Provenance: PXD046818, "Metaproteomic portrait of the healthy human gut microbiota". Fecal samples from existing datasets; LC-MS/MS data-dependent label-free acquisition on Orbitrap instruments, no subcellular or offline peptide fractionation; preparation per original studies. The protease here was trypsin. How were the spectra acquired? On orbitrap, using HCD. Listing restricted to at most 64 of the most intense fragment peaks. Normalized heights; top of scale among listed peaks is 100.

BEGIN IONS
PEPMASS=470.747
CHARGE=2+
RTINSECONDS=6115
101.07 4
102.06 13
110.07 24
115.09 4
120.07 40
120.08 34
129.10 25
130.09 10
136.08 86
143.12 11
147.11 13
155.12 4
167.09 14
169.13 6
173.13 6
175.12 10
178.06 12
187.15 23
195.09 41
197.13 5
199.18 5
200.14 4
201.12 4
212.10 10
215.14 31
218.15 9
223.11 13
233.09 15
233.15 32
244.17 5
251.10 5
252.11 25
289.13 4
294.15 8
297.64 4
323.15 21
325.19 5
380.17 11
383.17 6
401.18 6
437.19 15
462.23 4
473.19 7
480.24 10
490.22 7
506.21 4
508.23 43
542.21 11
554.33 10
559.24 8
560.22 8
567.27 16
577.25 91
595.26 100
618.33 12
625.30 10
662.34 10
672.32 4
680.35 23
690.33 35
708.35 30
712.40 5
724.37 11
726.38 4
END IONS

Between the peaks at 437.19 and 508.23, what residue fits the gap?
Gap 71.04: alanine (A), residue mass 71.04.

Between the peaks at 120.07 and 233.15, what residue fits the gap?
For a gap of 113.08, the match is leucine or isoleucine (L/I), with residue mass 113.08.

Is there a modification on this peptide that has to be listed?
No modification to report.

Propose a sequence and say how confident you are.
GHGAGGASILT 0.99

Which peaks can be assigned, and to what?
- 102.06: y(1)-H2O
- 110.07: immonium H
- 120.07: y(1)
- 167.09: a(2)
- 173.13: int SI-CO
- 195.09: b(2)
- 201.12: int SI
- 215.14: y(2)-H2O
- 233.15: y(2)
- 252.11: b(3)
- 289.13: b(8)-H2O^2
- 323.15: b(4)
- 380.17: b(5)
- 437.19: b(6)
- 462.23: p-NH3^2
- 480.24: a(7)
- 490.22: b(7)-H2O
- 508.23: b(7)
- 567.27: a(8)
- 577.25: b(8)-H2O
- 595.26: b(8)
- 680.35: a(9)
- 690.33: b(9)-H2O
- 708.35: b(9)